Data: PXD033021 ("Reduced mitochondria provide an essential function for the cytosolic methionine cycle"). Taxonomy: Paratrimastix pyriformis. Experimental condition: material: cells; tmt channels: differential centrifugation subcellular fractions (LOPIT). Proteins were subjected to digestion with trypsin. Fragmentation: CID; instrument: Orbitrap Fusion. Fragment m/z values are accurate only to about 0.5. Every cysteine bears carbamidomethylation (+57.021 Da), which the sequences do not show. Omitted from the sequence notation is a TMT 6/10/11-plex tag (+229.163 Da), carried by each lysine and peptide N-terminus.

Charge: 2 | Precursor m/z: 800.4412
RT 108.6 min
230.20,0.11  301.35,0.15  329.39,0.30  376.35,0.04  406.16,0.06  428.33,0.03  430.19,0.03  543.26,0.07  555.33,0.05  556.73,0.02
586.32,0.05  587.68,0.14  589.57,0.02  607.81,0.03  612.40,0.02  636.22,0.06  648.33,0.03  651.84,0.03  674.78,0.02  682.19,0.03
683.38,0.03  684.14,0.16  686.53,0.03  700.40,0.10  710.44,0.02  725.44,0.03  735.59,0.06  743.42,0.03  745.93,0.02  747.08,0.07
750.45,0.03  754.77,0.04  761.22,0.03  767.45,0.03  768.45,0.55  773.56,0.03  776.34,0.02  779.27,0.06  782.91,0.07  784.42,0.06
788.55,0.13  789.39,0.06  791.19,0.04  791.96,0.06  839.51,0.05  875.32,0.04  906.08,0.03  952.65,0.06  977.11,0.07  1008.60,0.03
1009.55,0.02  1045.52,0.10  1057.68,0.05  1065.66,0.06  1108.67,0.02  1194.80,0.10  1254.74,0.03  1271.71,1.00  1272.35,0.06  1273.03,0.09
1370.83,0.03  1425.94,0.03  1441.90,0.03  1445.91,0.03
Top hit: VPEGINIIEACR (very strong)
Monoisotopic mass: 1598.8653 Da
Error: +1.6 ppm
Intensity explained: 45%
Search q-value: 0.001
From protein: NADPH--hemoprotein reductase (PAPYR_1254, A0ABQ8UUH2)
Species: Paratrimastix pyriformis
Measured neutral mass: 1598.868 Da
Stretches of unproven order: A10-C11
Labelled peaks:
a(1) 301.35
b(1) 329.39
y(3) 406.16
b(3) 555.33
y(10)²⁺ 587.68
b(4) 612.40
y(5) 648.33
b(5) 725.44
y(6)-H2O 743.42
b(6) 839.51
b(7) 952.65
y(9) 1045.52
b(8) 1065.66
b(9) 1194.80
y(11)-NH3 1254.74
y(11) 1271.71
b(11) 1425.94